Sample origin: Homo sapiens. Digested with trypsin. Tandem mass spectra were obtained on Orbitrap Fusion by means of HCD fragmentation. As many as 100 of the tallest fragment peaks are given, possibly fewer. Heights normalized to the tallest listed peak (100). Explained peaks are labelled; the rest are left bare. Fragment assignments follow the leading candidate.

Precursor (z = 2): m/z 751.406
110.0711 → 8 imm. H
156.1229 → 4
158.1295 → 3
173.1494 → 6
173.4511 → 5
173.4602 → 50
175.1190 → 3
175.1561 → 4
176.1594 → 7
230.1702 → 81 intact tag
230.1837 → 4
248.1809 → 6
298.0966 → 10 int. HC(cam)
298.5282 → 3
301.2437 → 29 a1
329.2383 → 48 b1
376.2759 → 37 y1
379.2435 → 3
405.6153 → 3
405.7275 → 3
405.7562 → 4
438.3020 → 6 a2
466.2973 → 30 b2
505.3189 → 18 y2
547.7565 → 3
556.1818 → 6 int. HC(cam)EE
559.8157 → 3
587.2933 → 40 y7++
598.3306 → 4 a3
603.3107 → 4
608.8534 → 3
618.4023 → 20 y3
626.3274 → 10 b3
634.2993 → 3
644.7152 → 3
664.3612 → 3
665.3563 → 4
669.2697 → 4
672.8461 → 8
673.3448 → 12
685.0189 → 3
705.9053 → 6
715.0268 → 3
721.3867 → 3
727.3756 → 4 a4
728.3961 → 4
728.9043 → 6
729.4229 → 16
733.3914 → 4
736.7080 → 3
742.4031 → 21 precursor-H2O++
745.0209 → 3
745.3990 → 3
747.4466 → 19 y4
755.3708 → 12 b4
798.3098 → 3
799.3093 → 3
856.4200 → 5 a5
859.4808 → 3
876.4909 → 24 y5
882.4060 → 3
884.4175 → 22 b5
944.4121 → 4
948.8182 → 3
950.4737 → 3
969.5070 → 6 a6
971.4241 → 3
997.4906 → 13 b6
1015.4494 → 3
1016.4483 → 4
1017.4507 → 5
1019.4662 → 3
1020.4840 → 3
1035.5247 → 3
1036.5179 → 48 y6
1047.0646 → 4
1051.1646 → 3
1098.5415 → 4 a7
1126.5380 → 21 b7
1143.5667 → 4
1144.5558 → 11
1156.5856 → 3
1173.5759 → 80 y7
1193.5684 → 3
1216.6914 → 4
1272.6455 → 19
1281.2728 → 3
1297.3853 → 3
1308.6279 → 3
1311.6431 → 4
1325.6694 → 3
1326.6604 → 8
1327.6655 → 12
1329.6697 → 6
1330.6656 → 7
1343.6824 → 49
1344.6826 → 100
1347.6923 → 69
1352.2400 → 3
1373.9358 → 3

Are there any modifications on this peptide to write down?
Yes, the peptide bears a TMT 6/10/11-plex tag on the N-terminus, carbamidomethylation on C3 and a TMT 6/10/11-plex tag on K8.

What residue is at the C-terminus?
K (lysine).

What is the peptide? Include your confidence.
- (tmt)-VHC(cam)EELEK(tmt) [99%]

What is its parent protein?
Protein Hook homolog 1 (HOOK1, Q9UJC3), residues 273 to 280.

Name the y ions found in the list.
y1, y2, y3, y4, y5, y6 and y7.

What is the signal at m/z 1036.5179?
m/z 1036.5179 is assigned as y6, that is, the last 6 residues (CEELEK), charge 1+.

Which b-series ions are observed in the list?
b1, b2, b3, b4, b5, b6 and b7.